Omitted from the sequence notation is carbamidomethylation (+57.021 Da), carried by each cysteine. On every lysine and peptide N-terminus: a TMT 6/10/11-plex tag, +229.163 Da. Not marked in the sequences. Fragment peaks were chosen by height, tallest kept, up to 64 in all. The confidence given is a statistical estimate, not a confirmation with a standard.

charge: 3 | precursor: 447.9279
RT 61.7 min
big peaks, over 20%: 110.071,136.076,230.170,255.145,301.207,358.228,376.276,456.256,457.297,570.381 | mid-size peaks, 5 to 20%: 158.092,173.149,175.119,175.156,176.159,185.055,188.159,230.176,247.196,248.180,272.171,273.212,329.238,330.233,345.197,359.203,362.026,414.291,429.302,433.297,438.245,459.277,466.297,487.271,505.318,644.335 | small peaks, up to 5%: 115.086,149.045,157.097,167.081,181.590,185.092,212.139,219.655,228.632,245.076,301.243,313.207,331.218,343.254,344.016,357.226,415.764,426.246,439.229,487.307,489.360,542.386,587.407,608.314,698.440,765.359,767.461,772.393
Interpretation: QVLQSTPSPR (0.99)
Chemical formula: C55[13C]4H101N16[15N]O18
Theoretical neutral mass: 1340.7615 Da
Error: +0.3 ppm
Backbone bonds with an ion: 8 of 9
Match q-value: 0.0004
Observed mass: 1340.762 Da
Residues the ladder does not order: S5-T6
Annotation: 175.119 y1; 272.171 y2; 359.203 y3; 456.256 y4; 228.632 y4(2+); 644.335 y6; 772.393 y7; 358.228 b1; 457.297 b2; 570.381 b3; 698.440 b4; 158.092 y1-17; 255.145 y2-17; 438.245 y4-18; 439.229 y4-17; 767.461 b5-18; 330.233 a1; 429.302 a2; 542.386 a3; 157.097 int(PS-28); 167.081 int(PS-18); 185.092 int(PS); 230.170 tag ion

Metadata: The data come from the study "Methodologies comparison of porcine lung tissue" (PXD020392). Biological source: Sus scrofa domesticus. Enzyme used for proteolysis: trypsin. Setup: Orbitrap Fusion Lumos, HCD.